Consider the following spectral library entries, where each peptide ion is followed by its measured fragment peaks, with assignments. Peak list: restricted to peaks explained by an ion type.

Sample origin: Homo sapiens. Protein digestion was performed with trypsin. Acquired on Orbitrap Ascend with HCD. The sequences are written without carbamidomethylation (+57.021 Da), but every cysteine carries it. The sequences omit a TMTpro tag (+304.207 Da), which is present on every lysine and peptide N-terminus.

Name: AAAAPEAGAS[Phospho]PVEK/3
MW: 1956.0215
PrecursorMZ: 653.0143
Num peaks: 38
169.133 15 internal PV-CO
197.128 5 internal PV
199.108 6 internal PE-CO
227.102 17 internal PE
298.139 7 internal APE
305.214 3 whole tag
348.256 2 a1
355.161 3 internal PEAG
376.251 9 b1
388.745 14 y4(2+)
423.256 17 y5-H3PO4(2+)
447.289 12 b2
451.320 30 y1
458.775 13 y6-H3PO4(2+)
487.285 2 y7-H3PO4(2+)
490.331 2 a3
518.326 35 b3
522.804 9 y8-H3PO4(2+)
561.369 4 a4
562.352 8 y2-H2O
580.363 57 y2
589.363 100 b4
620.355 10 precursor-H3PO4(3+)
635.852 11 y10-H3PO4(2+)
679.431 21 y3
776.484 22 y4
787.464 3 a6
815.458 24 b6
845.505 7 y5-H3PO4
886.495 16 b7
916.542 6 y6-H3PO4
943.517 14 b8
973.563 8 y7-H3PO4
1014.554 5 b9
1044.601 5 y8-H3PO4
1083.575 14 b10-H3PO4
1173.643 2 y9-H3PO4
1270.695 3 y10-H3PO4
ID confidence: 0.99

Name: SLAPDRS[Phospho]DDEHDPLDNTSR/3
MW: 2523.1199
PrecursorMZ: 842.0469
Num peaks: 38
175.119 5 y1
253.093 1 internal HD
262.150 2 y2
305.215 1 whole tag
392.246 3 b1
460.215 2 y4-NH3
472.777 3 b6(2+)
477.241 20 y4
505.330 3 b2
564.802 5 b8-H3PO4(2+)
576.367 6 b3
592.267 3 y5
613.791 2 b8(2+)
622.315 7 b9-H3PO4(2+)
671.303 5 b9(2+)
686.836 2 b10-H3PO4(2+)
735.825 1 b10(2+)
755.366 2 b11-H3PO4(2+)
784.392 5 y7-H2O
785.384 3 y7-NH3
788.447 5 b5
802.404 60 y7
809.387 44 precursor-H3PO4(3+)
809.721 100 precursor-H3PO4(3+) 13C
812.879 21 b12-H3PO4(2+)
819.858 4 y14-H3PO4(2+)
836.043 2 precursor-H2O(3+)
861.866 7 b12(2+)
868.847 2 y14(2+)
917.431 3 y8
975.462 4 b15-H3PO4(2+)
1024.450 1 b15(2+)
1054.489 3 y9
1165.524 4 y10-H2O
1183.532 6 y10
1298.558 3 y11
1299.564 3 y11 13C
1482.617 3 y13-H3PO4
ID confidence: 0.99

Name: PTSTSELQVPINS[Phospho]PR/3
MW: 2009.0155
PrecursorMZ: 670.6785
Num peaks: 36
175.118 4 y1
197.128 3 internal VP
199.071 11 internal SE-H2O
217.082 7 internal SE
242.149 13 internal LQ
255.144 3 y2-NH3
272.171 44 y2
305.214 3 whole tag
333.189 3 y6-H3PO4(2+)
341.193 3 y3-H3PO4
382.178 10 y6(2+)
455.235 8 y4-H3PO4
485.304 4 b2-H2O
503.315 11 b2
553.212 4 y4
568.318 4 y5-H3PO4
572.336 6 b3-H2O
590.347 11 b3
665.372 100 y6-H3PO4
666.299 4 y5
673.384 7 b4-H2O
691.394 22 b4
760.415 22 b5-H2O
763.348 66 y6
764.440 18 y7-H3PO4
778.425 15 b5
862.416 11 y7
879.473 6 a6
889.458 12 b6-H2O
892.498 6 y8-H3PO4
907.468 97 b6
973.450 10 y8-NH3
1005.584 3 y9-H3PO4
1020.552 25 b7
1148.610 18 b8
1247.684 4 b9
ID confidence: 0.99

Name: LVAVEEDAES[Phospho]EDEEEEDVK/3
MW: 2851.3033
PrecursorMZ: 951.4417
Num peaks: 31
241.082 13 internal EE-H2O
245.076 11 internal ED
259.092 10 internal EE
305.213 5 whole tag
356.108 11 internal EED-H2O
374.119 11 internal EED
390.303 4 a1
418.298 23 b1
451.320 100 y1
517.367 30 b2
550.389 35 y2
588.404 41 b3
665.415 35 y3
687.473 50 b4
776.445 6 y4-H2O
794.458 30 y4
816.514 29 b5
905.490 9 y5-H2O
923.500 25 y5
945.558 21 b6
1034.533 5 y6-H2O
1052.542 15 y6
1060.584 38 b7
1131.618 38 b8
1181.585 5 y7
1260.665 14 b9
1296.614 7 y8
1329.688 5 b10-H3PO4
1458.727 8 b11-H3PO4
1573.757 4 b12-H3PO4
1702.804 5 b13-H3PO4
ID confidence: 0.99